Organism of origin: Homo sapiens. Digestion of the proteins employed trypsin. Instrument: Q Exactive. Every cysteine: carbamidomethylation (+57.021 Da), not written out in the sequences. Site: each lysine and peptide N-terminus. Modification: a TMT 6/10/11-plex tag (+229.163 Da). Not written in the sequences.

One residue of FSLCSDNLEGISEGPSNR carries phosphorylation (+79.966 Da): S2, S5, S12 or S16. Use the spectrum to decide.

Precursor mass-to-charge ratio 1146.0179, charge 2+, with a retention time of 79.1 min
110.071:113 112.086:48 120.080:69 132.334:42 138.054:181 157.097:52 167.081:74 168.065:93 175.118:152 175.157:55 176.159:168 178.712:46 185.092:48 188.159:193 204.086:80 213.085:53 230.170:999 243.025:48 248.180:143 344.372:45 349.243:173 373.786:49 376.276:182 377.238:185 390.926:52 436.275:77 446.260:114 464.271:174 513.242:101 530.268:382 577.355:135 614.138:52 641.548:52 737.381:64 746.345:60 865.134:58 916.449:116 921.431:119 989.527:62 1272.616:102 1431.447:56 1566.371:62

S5 fits b(2) at 464.271, b(3) at 577.355 and b(4) at 737.381; the alternative, S2, fails to. A modification at S5 accounts for y(7) at 746.345, y(9) at 916.449 and y(12) at 1272.616, whereas one at S12 does not. What is seen for y(5) at 530.268, y(9) at 916.449 and y(12) at 1272.616 fits S5 and does not fit S16. The modified residue is S5: FSLCS(+79.97)DNLEGISEGPSNR.

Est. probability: 0.99
Labelled peaks:
mz,ion
175.118,y(1)
530.268,y(5)
746.345,y(7)
916.449,y(9)
1272.616,y(12)
377.238,b(1)
464.271,b(2)
577.355,b(3)
737.381,b(4)
513.242,y(5)-NH3
446.260,b(2)-H2O
921.431,b(6)-H3PO4
349.243,a(1)
436.275,a(2)
112.086,immonium R-NH3
120.080,immonium F
230.170,tag ion